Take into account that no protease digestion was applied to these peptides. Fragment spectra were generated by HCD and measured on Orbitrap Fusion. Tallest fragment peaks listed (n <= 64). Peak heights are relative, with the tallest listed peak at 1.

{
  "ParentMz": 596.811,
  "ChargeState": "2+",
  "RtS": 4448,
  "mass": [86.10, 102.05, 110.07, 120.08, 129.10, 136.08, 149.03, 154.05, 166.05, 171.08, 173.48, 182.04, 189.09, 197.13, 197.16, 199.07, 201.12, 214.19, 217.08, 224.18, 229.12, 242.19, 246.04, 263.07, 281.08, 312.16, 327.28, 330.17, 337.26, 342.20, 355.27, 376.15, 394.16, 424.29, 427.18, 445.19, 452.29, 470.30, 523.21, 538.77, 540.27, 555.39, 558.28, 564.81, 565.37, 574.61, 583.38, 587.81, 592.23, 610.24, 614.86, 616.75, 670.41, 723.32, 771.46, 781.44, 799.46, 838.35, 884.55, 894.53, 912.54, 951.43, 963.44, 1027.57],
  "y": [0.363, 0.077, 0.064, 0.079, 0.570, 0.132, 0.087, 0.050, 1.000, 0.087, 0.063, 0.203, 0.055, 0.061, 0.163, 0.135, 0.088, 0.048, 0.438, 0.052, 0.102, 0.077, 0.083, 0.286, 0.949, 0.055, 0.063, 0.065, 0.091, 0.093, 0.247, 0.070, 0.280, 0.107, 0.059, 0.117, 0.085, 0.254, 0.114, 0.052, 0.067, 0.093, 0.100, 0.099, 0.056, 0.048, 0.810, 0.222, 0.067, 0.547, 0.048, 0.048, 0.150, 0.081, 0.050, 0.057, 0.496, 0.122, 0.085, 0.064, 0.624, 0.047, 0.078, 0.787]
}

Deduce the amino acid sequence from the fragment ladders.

At charge 2+, a precursor m/z of 596.811 gives a neutral mass of 1191.607 Da.

Stepping through the y ions from the C-terminus, beginning from water plus a proton (19.018):
y1 166.05: +147.03 = M(+15.99)
y2 281.08: +115.03 = D
y3 394.16: +113.08 = L/I
y4 523.21: +129.05 = E
y5 610.24: +87.03 = S
y6 723.32: +113.08 = L/I
y7 838.35: +115.03 = D
y8 951.43: +113.08 = L/I
Gap between the last y ion and the whole peptide (MH+): 241.18 = a gap that may be K + L/I (this step gives no order)

b ions in order from the N-terminus, measured from a proton (1.007):
b2 242.19: +241.18 = a gap that may be K + L/I (this step gives no order)
b3 355.27: +113.08 = L/I
b4 470.30: +115.03 = D
b5 583.38: +113.08 = L/I
b6 670.41: +87.03 = S
b7 799.46: +129.05 = E
b8 912.54: +113.08 = L/I
b9 1027.57: +115.03 = D
Going from the last b ion to the whole peptide (MH+ minus water): 147.03 = M(+15.99)

Together the steps give <241.18>LDLSELDM[+15.9949], with each open stretch written as its mass. L stands for leucine or isoleucine, which have the same mass.

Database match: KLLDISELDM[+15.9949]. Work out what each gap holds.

241.18: KL, 241.179 by calculation
The peptide's calculated mass is 1191.606 Da.

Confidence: 0.99
Peak identities: {"86.10": "immonium L/I", "102.05": "immonium E", "166.05": "y1", "201.12": "internal-IS", "214.19": "a2", "217.08": "y2-CH4SO", "224.18": "b2-H2O", "229.12": "internal-LD", "242.19": "b2", "263.07": "y2-H2O", "281.08": "y2", "327.28": "a3", "330.17": "y3-CH4SO", "337.26": "b3-H2O", "342.20": "internal-LLD", "355.27": "b3", "376.15": "y3-H2O", "394.16": "y3", "445.19": "internal-DISE", "452.29": "b4-H2O", "470.30": "b4", "523.21": "y4", "555.39": "a5", "564.81": "p-CH4SO 2+", "565.37": "b5-H2O", "583.38": "b5", "587.81": "p-H2O 2+", "592.23": "y5-H2O", "610.24": "y5", "670.41": "b6", "723.32": "y6", "771.46": "a7", "781.44": "b7-H2O", "799.46": "b7", "838.35": "y7", "884.55": "a8", "894.53": "b8-H2O", "912.54": "b8", "951.43": "y8", "1027.57": "b9"}